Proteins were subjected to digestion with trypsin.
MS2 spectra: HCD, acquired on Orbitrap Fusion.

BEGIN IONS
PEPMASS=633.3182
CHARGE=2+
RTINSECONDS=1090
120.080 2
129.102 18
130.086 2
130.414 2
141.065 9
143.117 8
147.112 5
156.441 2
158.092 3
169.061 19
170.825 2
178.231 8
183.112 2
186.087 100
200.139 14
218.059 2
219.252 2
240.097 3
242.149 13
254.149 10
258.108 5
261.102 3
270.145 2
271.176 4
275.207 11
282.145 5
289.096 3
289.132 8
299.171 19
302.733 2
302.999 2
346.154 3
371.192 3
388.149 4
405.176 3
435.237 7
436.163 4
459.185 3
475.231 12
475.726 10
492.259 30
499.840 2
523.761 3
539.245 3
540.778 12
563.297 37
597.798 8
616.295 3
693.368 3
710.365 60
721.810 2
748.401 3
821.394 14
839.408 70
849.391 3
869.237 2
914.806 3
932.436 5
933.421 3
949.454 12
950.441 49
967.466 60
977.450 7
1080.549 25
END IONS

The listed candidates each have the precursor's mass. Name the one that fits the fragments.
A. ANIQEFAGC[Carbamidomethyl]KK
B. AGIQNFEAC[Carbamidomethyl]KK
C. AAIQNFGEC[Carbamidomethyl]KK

Option: A; peptide: ANIQEFAGC[Carbamidomethyl]KK. The b and y ions that match come to 13 for A, 5 for B and 4 for C.

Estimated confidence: high, 99%
Annotation: 186.087 b2 | 839.408 y7 | 710.365 y6 | 967.466 y8 | 950.441 y8-NH3 | 563.297 y5 | 492.259 y4 | 1080.549 y9 | 299.171 b3 | 169.061 b2-NH3 | 129.102 y1-H2O | 821.394 y7-H2O | 242.149 internal-IQ | 540.778 y9++ | 949.454 y8-H2O | 475.231 y4-NH3 | 275.207 y2 | 475.726 y8-NH3++ | 597.798 y10++ | 289.132 internal-C[Carbamidomethyl]K | 435.237 y3 | 282.145 b3-NH3 | 147.112 y1 | 258.108 internal-QE | 271.176 a3 | 436.163 internal-FAGC[Carbamidomethyl] | 405.176 internal-QEF | 346.154 internal-GC[Carbamidomethyl]K | 289.096 internal-AGC[Carbamidomethyl] | 240.097 internal-QE-H2O | 371.192 internal-IQE | 158.092 a2 | 539.245 b5-NH3 | 120.080 immonium F | 218.059 internal-GC[Carbamidomethyl] | 130.086 y1-NH3